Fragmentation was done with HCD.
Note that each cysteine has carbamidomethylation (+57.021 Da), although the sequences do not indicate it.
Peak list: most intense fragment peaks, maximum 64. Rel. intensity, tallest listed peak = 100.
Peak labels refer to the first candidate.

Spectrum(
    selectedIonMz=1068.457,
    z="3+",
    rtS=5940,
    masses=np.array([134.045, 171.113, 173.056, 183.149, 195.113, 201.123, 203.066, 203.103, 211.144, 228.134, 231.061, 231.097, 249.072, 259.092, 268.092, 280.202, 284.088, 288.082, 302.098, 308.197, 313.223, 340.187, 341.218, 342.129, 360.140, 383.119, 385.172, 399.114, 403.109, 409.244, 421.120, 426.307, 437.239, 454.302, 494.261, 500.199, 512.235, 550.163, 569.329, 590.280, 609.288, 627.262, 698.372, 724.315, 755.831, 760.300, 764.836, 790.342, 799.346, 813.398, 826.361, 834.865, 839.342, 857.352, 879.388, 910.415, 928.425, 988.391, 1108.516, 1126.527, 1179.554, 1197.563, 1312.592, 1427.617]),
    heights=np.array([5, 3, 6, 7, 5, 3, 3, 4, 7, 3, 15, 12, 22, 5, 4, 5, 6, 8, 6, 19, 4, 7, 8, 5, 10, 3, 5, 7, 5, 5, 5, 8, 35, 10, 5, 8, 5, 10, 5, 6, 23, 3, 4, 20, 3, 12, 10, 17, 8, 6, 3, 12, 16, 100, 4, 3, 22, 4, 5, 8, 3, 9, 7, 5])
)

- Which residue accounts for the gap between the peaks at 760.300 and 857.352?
  The observed gap, 97.052, agrees with the residue mass of proline (P), 97.053.

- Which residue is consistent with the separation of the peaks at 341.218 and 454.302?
  With a residue mass of 113.084, leucine or isoleucine (L/I) matches the gap of 113.084.

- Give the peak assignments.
  y1 +D = 134.045, y2 +D = 249.072, y4 +GD = 421.120, y5 +E = 550.163, y7 +PL = 760.300, y8 +P = 857.352, y9 +M = 988.391, b2 +LG = 171.113, b4 +LG = 341.218, b5 +I = 454.302, b6 +D = 569.329, b7 +E = 698.372, b8 +D = 813.398, b9 +D = 928.425, b11 +PT = 1126.527, b12 +A = 1197.563, b13 +D = 1312.592, b14 +D = 1427.617, y2-H2O = 231.061, y4-H2O = 403.109, y8-H2O = 839.342, b9-H2O = 910.415, b11-H2O = 1108.516, b12-H2O = 1179.554, a4 = 313.223, a5 = 426.307, int GD = 173.056, int PL-CO = 183.149, int PP = 195.113, int VT = 201.123, int TE-CO = 203.103, int PL = 211.144, int GLG = 228.134, int TE = 231.097, int EE = 259.092, int GDD = 288.082, int ADD = 302.098, int PPL = 308.197, int PLE = 340.187, int TEE-H2O = 342.129, int TEE = 360.140, int DPTA = 385.172, int PPLE = 437.239, int PPLEG = 494.261, int PTADD = 500.199, int PLEGD = 512.235, int PPLEGD = 609.288, int PLEGDD = 627.262

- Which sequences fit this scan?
  LGLGIDEDDPTADDTSAAVTEEMPPLEGDDD
Reliability: 0.99

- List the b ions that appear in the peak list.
  b2, b4, b5, b6, b7, b8, b9, b11, b12, b13 and b14.

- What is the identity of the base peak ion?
  The ion observed at m/z 857.352 is y8. It represents the last 8 residues (PPLEGDDD), charge 1+.

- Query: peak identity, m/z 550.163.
  m/z: 550.163 | Ion: y5 | Description: the last 5 residues (EGDDD), charge 1+